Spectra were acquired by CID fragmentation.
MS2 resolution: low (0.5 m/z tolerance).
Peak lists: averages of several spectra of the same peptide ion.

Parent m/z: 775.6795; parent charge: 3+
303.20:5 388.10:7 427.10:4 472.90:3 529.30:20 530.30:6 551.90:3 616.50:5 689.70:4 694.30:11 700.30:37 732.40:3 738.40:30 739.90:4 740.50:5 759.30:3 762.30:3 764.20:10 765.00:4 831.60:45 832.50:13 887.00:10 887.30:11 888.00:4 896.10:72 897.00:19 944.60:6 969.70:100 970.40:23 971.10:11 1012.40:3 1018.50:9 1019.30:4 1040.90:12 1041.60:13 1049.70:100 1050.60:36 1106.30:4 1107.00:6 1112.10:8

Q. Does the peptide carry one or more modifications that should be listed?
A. Yes, it is modified: carbamidomethylation on C3.

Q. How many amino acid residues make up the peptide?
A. 19 residues long.

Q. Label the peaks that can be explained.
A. 303.20 y2, 388.10 b3, 472.90 y7(2+), 529.30 y4, 616.50 y10(2+), 689.70 y11(2+), 694.30 y17-H2O(3+) or y17-NH3(3+), 700.30 y17(3+), 738.40 y18(3+), 762.30 b6-NH3, 831.60 y14(2+), 887.00 y15-H2O(2+), 896.10 y15(2+), 944.60 y7, 969.70 y16(2+), 1040.90 y17-NH3(2+) or y17-H2O(2+), 1049.70 y17(2+)

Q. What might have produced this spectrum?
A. INC(+57.02)FEDPAFTADYHDPEKR
Confidence: confident